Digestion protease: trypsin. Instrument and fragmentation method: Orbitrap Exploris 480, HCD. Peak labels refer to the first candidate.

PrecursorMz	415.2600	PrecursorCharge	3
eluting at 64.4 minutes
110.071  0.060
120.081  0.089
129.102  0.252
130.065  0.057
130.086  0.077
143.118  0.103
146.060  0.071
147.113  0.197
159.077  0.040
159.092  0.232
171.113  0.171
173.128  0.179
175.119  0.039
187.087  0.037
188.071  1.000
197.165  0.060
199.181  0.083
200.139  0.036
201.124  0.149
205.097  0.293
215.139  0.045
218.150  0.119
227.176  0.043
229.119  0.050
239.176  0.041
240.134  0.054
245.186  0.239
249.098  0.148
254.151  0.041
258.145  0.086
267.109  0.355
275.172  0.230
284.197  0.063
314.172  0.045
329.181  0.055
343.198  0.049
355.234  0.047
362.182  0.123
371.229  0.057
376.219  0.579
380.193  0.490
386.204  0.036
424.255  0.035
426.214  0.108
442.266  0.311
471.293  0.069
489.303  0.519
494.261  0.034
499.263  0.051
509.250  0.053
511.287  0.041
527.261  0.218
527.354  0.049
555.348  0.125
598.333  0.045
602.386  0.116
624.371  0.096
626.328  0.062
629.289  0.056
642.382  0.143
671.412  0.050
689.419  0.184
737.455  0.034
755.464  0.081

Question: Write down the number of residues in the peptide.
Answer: Residue count: 12.

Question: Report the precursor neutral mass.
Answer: 1242.758 Da; that is (m/z − 1.00728) times 3.

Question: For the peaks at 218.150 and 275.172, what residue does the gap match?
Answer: A difference of 57.022 is observed; it matches glycine (G), residue mass 57.021.

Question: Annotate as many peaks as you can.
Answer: y1 147.113, y2 218.150, y3 275.172, y4 376.219, y5 489.303, y6 602.386, y7 689.419, b2 258.145, b3 329.181, b4 442.266, b5 555.348, b6 642.382, b7 755.464, y1-18 129.102, y1-17 130.086, y2-18 200.139, y2-17 201.124, y5-18 471.293, y7-18 671.412, b2-18 240.134, b4-18 424.255, b6-18 624.371, b7-18 737.455, a5 527.354, internal EAL 314.172, internal LTGA 343.198

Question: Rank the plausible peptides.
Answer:
  KEALLSLLTGAK - 0.99

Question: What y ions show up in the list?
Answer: y1, y2, y3, y4, y5, y6 and y7.

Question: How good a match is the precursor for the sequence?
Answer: m/z calculated: 415.2589. Resulting error: +2.8 ppm.

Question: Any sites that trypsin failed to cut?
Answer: The enzyme failed to cut after K1, giving a count of 1.

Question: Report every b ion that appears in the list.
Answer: b2, b3, b4, b5, b6 and b7.